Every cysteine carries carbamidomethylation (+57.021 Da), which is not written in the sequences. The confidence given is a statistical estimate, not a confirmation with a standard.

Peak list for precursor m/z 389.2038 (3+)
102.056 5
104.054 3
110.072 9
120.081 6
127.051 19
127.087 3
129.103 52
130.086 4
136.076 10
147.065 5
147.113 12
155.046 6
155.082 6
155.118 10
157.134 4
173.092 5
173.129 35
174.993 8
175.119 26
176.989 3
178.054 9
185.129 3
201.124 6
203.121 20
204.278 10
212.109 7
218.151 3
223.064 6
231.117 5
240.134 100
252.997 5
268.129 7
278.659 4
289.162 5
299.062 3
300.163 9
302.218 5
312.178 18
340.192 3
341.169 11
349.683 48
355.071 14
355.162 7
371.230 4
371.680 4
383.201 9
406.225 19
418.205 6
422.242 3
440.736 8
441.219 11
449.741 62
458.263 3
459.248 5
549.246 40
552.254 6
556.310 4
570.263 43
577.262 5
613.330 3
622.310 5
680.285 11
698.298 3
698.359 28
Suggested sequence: N(-17.03)GLSLKEEHR, moderate
Explained peaks: y1 (175.119) | y2 (312.178) | y3 (441.219) | y4 (570.263) | y5 (698.359) | y5²⁺ (349.683) | y6²⁺ (406.225) | y7²⁺ (449.741) | y7³⁺ (300.163) | b2 (155.046) | b3 (268.129) | b4 (355.162) | y3-H2O²⁺ (212.109) | y4-H2O (552.254) | y5-NH3²⁺ (341.169) | y7-H2O²⁺ (440.736) | a2 (127.051) | a3 (240.134) | p-H2O³⁺ (383.201) | LS-CO internal (173.129) | LS internal (201.124) | LKE internal (371.230) | SLKE internal (458.263) | imm. E (102.056) | imm. H (110.072)

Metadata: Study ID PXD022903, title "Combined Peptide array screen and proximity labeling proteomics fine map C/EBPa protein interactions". Species: Homo sapiens. Sample details: strain: NB4; material: cells; extract: neutravidin pulldown of biotinylated proteins; method: BioID, label-free DDA, Q Exactive HF-X. Protein cleavage by trypsin. Fragmented using HCD.